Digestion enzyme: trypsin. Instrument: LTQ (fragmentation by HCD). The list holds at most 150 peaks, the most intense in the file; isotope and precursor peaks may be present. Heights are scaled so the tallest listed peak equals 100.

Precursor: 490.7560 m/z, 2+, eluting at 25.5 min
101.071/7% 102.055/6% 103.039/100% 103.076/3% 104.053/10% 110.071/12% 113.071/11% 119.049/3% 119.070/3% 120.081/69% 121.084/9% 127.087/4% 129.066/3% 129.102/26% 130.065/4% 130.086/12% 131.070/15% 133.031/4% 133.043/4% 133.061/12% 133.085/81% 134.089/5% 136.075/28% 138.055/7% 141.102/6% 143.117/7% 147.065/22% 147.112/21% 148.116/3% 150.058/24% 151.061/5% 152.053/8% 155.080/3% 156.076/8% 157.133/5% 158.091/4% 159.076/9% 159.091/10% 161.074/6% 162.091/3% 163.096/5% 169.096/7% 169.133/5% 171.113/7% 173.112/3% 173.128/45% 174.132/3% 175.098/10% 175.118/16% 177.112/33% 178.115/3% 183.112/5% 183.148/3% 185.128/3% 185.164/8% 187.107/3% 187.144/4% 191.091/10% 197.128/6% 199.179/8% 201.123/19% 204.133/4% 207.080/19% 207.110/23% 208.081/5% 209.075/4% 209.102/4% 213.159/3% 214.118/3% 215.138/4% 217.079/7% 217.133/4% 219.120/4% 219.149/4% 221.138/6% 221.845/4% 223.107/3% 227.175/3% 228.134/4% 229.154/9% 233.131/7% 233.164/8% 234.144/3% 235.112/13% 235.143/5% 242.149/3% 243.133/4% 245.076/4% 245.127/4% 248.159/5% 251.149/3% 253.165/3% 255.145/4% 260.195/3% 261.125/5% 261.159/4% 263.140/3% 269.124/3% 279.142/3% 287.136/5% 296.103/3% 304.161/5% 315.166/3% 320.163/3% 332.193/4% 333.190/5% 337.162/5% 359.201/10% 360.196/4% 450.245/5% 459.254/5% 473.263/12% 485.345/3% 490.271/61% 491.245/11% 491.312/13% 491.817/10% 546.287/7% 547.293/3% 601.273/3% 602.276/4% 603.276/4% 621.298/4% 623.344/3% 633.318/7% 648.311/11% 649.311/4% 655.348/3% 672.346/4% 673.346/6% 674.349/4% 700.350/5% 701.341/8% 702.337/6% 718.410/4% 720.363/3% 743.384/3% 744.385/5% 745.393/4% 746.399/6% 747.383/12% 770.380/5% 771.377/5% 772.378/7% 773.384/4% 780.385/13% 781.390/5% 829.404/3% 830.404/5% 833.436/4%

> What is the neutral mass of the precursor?
Computed: 979.497 Da. Method: (m/z − 1.00728) × 2.

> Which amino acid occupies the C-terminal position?
The residue is lysine (K).

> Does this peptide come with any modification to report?
None to report.

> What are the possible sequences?
SLFSDVQGK
Confidence in the match: very strong, 99%
Also possible: none

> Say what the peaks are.
101.071 -> imm. Q, 120.081 -> imm. F, 121.084 -> imm. F M+1, 129.102 -> y1-H2O, 130.086 -> y1-NH3, 147.112 -> y1, 148.116 -> y1 M+1, 173.128 -> a2, 174.132 -> a2 M+1, 183.112 -> b2-H2O, 187.107 -> y2-NH3, 201.123 -> b2, 204.133 -> y2, 315.166 -> y3-NH3, 332.193 -> y3, 546.287 -> y5, 547.293 -> y5 M+1, 633.318 -> y6, 780.385 -> y7, 781.390 -> y7 M+1

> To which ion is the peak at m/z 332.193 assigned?
It is y3 at m/z 332.193: the last 3 residues (QGK), charge 1+.

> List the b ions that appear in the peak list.
b2.

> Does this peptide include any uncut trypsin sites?
Missed sites: 0.